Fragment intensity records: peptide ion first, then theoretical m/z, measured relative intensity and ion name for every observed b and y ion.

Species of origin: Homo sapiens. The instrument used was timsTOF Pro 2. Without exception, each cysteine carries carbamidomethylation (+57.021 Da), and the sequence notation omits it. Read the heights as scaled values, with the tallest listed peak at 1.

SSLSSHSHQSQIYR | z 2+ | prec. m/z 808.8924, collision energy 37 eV
1018.506, 0.49 "y8"; 931.474, 0.81 "y7";
794.416, 1.00 "y6"; 686.310, 0.75 "b7";
666.357, 0.29 "y5"; 599.278, 0.74 "b6"

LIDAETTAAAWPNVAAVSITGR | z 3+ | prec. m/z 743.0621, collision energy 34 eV
1270.690, 0.07 "y12"; 1084.611, 0.61 "y11";
987.558, 0.40 "y10"; 957.489, 0.34 "b10";
886.452, 0.47 "b9"; 873.515, 0.93 "y9";
815.415, 0.28 "b8"; 774.447, 0.60 "y8";
744.377, 0.24 "b7"; 703.410, 0.66 "y7";
632.373, 0.72 "y6"; 542.809, 1.00 "y11++";
542.282, 0.64 "b5"; 446.272, 0.66 "y4"

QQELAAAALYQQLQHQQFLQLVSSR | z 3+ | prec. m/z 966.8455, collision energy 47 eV
1556.807, 0.32 "b14"; 1470.781, 0.23 "y12";
1315.664, 0.14 "b12"; 1257.185, 0.24 "y22++";
1205.664, 0.27 "y10"; 1200.643, 0.24 "y21++";
1165.124, 0.24 "y20++"; 1129.606, 0.32 "y19++";
1077.605, 0.19 "y9"; 1059.547, 0.25 "b10";
1058.568, 0.46 "y17++"; 1002.026, 0.47 "y16++";
975.495, 0.19 "b17++"; 949.547, 0.12 "y8";
896.484, 0.31 "b9"; 856.466, 0.70 "y14++";
802.478, 0.31 "y7"; 712.362, 0.45 "b7";
641.325, 0.48 "b6"; 603.336, 0.40 "y10++";
570.288, 0.30 "b5"; 561.336, 0.20 "y5";
539.306, 0.37 "y9++"; 499.251, 1.00 "b4";
448.251, 0.74 "y4"; 349.183, 0.49 "y3";
257.124, 0.72 "b2"

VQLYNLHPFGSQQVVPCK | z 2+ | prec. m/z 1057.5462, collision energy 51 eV
1246.625, 0.50 "y11"; 868.468, 0.96 "b7";
858.450, 0.27 "y7"; 731.409, 0.07 "b6";
730.392, 0.30 "y6"; 503.265, 1.00 "y4";
404.196, 0.75 "y3"

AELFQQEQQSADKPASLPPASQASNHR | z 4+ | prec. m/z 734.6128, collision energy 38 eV
1432.729, 0.22 "y14"; 1375.612, 0.31 "b12";
1312.633, 0.28 "b25++"; 1255.612, 0.27 "b24++";
1064.523, 0.24 "y10"; 967.470, 0.60 "y9";
870.418, 0.27 "y8"; 799.381, 0.04 "y7";
717.357, 0.54 "b6"; 716.868, 0.38 "y14++";
712.349, 0.32 "y6"; 589.298, 0.31 "b5";
584.290, 0.20 "y5"; 532.765, 1.00 "y10++";
513.253, 0.28 "y4"; 484.239, 0.53 "y9++";
314.171, 0.24 "b3"

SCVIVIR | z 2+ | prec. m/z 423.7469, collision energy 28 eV
759.455, 0.29 "y6"; 599.424, 0.94 "y5";
500.355, 0.51 "y4"; 387.271, 1.00 "y3";
347.138, 0.49 "b3"; 288.203, 0.56 "y2"

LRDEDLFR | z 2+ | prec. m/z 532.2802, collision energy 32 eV
889.441, 0.32 "b7"; 794.368, 0.81 "y6";
742.373, 0.64 "b6"; 679.341, 0.59 "y5";
629.289, 0.86 "b5"; 550.298, 0.33 "y4";
514.262, 0.32 "b4"; 435.271, 1.00 "y3";
385.219, 0.25 "b3"; 322.187, 0.22 "y2"

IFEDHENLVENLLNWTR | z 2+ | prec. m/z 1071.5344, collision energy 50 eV
1500.781, 0.12 "y12"; 1371.738, 0.10 "y11";
1257.695, 0.07 "y10"; 1144.611, 0.23 "y9";
1097.526, 0.23 "b9"; 1045.542, 0.27 "y8";
998.458, 0.26 "b8"; 916.500, 1.00 "y7";
885.374, 0.41 "b7"; 802.457, 0.24 "y6";
771.331, 0.60 "b6"; 689.373, 0.32 "y5";
642.288, 0.47 "b5"; 576.289, 0.10 "y4";
462.246, 0.44 "y3"; 390.202, 0.33 "b3"

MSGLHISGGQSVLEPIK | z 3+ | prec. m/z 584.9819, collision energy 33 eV
1154.562, 0.24 "b12"; 1055.494, 0.27 "b11";
968.462, 0.33 "b10"; 840.403, 0.40 "b9";
811.449, 0.50 "y16++"; 785.477, 0.25 "y7";
783.382, 0.22 "b8"; 739.422, 0.42 "y14++";
726.360, 0.28 "b7"; 698.445, 1.00 "y6";
682.880, 0.43 "y13++"; 639.328, 0.38 "b6";
614.351, 0.56 "y12++"; 599.376, 0.71 "y5";
526.244, 0.45 "b5"; 514.293, 0.49 "y10++";
486.292, 0.44 "y4"; 485.782, 0.97 "y9++";
484.735, 0.63 "b10++"; 357.250, 0.68 "y3";
260.197, 0.44 "y2"

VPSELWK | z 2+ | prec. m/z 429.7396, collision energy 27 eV
759.404, 1.00 "y6"; 712.366, 0.24 "b6";
662.351, 0.62 "y5"; 575.319, 0.33 "y4";
446.276, 0.45 "y3"; 333.192, 0.37 "y2"

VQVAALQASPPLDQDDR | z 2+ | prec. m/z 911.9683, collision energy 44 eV
1425.697, 0.32 "y13"; 1354.660, 0.28 "y12";
1241.576, 0.20 "y11"; 1175.678, 0.10 "b12";
1113.517, 0.46 "y10"; 1042.480, 0.28 "y9";
955.448, 1.00 "y8"; 868.489, 0.37 "b9";
858.395, 0.53 "y7"; 781.457, 0.40 "b8";
710.420, 0.60 "b7"; 582.361, 0.68 "b6";
533.231, 0.33 "y4"; 469.277, 0.71 "b5";
405.173, 0.82 "y3"; 398.240, 0.50 "b4"

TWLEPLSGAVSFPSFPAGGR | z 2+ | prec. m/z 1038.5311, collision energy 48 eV
1546.801, 0.46 "y16"; 1449.749, 0.29 "y15";
1249.632, 0.36 "y13"; 1141.589, 0.31 "b11";
1022.505, 0.55 "y10"; 955.488, 0.33 "b9";
935.473, 0.57 "y9"; 884.451, 0.52 "b8";
827.430, 0.13 "b7"; 788.405, 0.73 "y8";
740.398, 0.63 "b6"; 604.320, 0.53 "y6";
457.252, 1.00 "y5"; 288.134, 0.52 "b2"

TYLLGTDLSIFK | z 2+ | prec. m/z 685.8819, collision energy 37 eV
1269.709, 0.19 "y11"; 1106.646, 0.19 "y10";
993.562, 0.62 "y9"; 880.477, 1.00 "y8";
823.456, 0.48 "y7"; 722.408, 0.37 "y6";
607.381, 0.15 "y5"; 494.297, 0.20 "y4";
407.265, 0.70 "y3"; 378.202, 0.49 "b3";
294.181, 0.38 "y2"; 265.118, 0.37 "b2"

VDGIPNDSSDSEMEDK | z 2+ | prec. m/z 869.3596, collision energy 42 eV
1353.511, 0.48 "y12"; 1142.415, 0.24 "y10";
1027.388, 0.26 "y9"; 940.356, 0.33 "y8";
853.324, 0.23 "y7"; 798.363, 0.04 "b8";
738.297, 0.29 "y6"; 651.265, 0.25 "y5";
522.223, 0.47 "y4"; 482.261, 0.25 "b5";
385.208, 0.36 "b4"; 272.124, 1.00 "b3"